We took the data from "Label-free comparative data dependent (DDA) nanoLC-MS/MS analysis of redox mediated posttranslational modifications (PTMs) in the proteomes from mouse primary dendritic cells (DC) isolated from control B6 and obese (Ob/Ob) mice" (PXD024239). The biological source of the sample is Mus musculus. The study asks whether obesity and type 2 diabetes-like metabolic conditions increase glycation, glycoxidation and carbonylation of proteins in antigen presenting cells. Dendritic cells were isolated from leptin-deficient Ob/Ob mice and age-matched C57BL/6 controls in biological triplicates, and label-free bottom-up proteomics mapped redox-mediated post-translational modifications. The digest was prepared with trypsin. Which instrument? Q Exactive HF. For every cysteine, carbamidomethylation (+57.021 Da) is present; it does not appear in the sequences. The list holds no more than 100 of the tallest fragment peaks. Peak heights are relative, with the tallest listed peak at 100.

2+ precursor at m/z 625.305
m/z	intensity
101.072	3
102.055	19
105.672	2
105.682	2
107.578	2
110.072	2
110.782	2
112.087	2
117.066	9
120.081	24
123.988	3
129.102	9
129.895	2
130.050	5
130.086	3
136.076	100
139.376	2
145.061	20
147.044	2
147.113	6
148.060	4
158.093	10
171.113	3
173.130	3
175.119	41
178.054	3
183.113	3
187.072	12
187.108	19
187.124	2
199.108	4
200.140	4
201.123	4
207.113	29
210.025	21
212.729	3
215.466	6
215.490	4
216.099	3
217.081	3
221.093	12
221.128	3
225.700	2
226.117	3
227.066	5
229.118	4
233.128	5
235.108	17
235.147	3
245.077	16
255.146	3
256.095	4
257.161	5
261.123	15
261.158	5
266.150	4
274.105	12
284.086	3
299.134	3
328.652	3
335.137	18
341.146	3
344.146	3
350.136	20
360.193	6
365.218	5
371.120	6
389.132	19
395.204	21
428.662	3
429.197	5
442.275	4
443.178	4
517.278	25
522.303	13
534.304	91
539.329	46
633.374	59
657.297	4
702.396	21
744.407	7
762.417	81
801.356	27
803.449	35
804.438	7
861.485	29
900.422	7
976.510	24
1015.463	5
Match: SGEDVEVPYVR [confident, 99%]
Mods: none
Theoretical neutral mass: 1248.5986 Da
Matched intensity: 56%
Cleavages seen: 7 of 10
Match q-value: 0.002
Protein match: Ubiquitin-like modifier-activating enzyme 1 (Uba1, Q02053)
Protein positions: 1044-1054
Observed mass: 1248.595 Da
Fragment ions: 102.055 -> immonium E, 112.087 -> immonium R-NH3, 117.066 -> a2, 136.076 -> immonium Y, 145.061 -> b2, 158.093 -> y1-NH3, 175.119 -> y1, 187.072 -> int GE, 201.123 -> int VE-CO, 217.081 -> int ED-CO, 227.066 -> int ED-H2O, 229.118 -> int VE, 233.128 -> int PY-CO, 245.077 -> int ED, 256.095 -> b3-H2O, 257.161 -> y2-NH3, 261.123 -> int PY, 274.105 -> b3, 344.146 -> int EDV, 360.193 -> int VPY, 371.120 -> b4-H2O, 389.132 -> b4, 517.278 -> y4-NH3, 534.304 -> y4, 633.374 -> y5, 744.407 -> y6-H2O, 762.417 -> y6, 861.485 -> y7, 976.510 -> y8